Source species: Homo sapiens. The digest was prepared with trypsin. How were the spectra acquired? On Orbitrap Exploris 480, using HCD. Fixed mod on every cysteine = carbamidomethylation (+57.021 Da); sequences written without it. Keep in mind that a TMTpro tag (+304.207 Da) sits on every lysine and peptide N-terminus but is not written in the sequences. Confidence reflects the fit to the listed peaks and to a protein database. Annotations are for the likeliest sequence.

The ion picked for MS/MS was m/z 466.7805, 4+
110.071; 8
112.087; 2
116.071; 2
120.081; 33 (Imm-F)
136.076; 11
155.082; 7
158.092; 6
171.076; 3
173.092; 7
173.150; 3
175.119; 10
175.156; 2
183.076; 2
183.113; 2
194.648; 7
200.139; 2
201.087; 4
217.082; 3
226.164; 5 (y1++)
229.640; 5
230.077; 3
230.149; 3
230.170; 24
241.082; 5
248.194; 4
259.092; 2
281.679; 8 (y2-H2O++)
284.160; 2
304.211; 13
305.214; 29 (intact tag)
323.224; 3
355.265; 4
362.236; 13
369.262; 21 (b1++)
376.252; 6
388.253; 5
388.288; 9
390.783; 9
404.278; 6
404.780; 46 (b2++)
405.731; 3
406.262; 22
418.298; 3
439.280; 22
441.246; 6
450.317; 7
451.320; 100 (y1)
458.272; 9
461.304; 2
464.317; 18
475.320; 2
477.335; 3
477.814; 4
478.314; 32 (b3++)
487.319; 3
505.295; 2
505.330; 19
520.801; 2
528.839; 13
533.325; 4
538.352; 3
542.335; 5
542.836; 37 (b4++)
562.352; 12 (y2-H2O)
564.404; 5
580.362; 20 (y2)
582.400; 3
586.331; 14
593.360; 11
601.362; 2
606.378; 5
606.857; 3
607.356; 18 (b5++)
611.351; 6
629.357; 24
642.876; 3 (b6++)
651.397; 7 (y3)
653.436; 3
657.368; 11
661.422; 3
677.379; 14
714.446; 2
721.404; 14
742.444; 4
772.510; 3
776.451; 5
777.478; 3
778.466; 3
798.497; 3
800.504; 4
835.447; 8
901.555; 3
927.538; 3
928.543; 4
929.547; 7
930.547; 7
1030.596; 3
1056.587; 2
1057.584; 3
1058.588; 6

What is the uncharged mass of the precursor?
First m/z − 1.00728, then × 4: 1863.093 Da.

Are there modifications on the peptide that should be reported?
Nope.

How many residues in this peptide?
8 residues long.

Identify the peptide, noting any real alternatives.
KAFEEAEK
Conf.: almost certain

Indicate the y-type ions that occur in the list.
y1, y2 and y3.

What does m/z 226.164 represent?
Ion: y1++. m/z: 226.164. Corresponds to the last residue (K), charge 2+.

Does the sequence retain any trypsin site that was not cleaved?
Cleavage did not occur after K1; the total is 1.